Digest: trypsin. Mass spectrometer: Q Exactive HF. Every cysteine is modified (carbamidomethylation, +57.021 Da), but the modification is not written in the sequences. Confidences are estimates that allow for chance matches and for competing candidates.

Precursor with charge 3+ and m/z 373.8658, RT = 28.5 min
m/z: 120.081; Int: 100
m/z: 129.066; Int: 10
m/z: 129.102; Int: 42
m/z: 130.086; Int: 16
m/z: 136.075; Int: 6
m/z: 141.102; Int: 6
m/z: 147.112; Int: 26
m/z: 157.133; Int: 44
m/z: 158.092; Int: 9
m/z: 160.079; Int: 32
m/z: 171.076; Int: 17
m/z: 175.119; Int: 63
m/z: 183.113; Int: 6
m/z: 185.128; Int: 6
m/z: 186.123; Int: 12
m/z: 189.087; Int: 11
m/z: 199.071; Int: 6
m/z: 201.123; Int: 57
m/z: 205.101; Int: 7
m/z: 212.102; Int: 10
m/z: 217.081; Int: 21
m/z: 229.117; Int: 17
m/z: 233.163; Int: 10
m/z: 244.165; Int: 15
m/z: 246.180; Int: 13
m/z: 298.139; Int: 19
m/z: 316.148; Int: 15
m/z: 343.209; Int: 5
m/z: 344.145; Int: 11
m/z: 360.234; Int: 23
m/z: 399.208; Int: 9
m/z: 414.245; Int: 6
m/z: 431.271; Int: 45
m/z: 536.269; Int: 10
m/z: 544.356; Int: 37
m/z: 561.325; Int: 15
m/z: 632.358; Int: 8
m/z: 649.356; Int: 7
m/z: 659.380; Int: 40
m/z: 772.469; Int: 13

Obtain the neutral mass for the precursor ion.
In daltons, 1118.576, from (m/z − 1.00728) × 3.

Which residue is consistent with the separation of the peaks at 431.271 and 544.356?
The two peaks differ by 113.085; this matches leucine or isoleucine (L/I), residue mass 113.084.

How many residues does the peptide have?
Residues: 10.

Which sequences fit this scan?
MTDLDLAGKR - very strong, 99%

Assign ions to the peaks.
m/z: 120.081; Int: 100 [?]
m/z: 129.066; Int: 10 [?]
m/z: 129.102; Int: 42 [?]
m/z: 130.086; Int: 16 [?]
m/z: 136.075; Int: 6 [?]
m/z: 141.102; Int: 6 [?]
m/z: 147.112; Int: 26 [?]
m/z: 157.133; Int: 44 [?]
m/z: 158.092; Int: 9 [y(1)-NH3]
m/z: 160.079; Int: 32 [?]
m/z: 171.076; Int: 17 [?]
m/z: 175.119; Int: 63 [y(1)]
m/z: 183.113; Int: 6 [?]
m/z: 185.128; Int: 6 [?]
m/z: 186.123; Int: 12 [?]
m/z: 189.087; Int: 11 [?]
m/z: 199.071; Int: 6 [?]
m/z: 201.123; Int: 57 [?]
m/z: 205.101; Int: 7 [a(2)]
m/z: 212.102; Int: 10 [?]
m/z: 217.081; Int: 21 [?]
m/z: 229.117; Int: 17 [?]
m/z: 233.163; Int: 10 [?]
m/z: 244.165; Int: 15 [?]
m/z: 246.180; Int: 13 [?]
m/z: 298.139; Int: 19 [?]
m/z: 316.148; Int: 15 [?]
m/z: 343.209; Int: 5 [y(3)-NH3]
m/z: 344.145; Int: 11 [int DLD]
m/z: 360.234; Int: 23 [y(3)]
m/z: 399.208; Int: 9 [?]
m/z: 414.245; Int: 6 [y(4)-NH3]
m/z: 431.271; Int: 45 [y(4)]
m/z: 536.269; Int: 10 [?]
m/z: 544.356; Int: 37 [y(5)]
m/z: 561.325; Int: 15 [?]
m/z: 632.358; Int: 8 [?]
m/z: 649.356; Int: 7 [?]
m/z: 659.380; Int: 40 [y(6)]
m/z: 772.469; Int: 13 [y(7)]

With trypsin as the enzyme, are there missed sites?
The sequence shows 1: after K9.

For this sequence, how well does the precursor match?
Error in ppm: +0.2 (calculated m/z 373.8657).

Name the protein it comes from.
Phosphoglycerate kinase (pgk, B4EUH8, Proteus mirabilis), residues 6 to 15.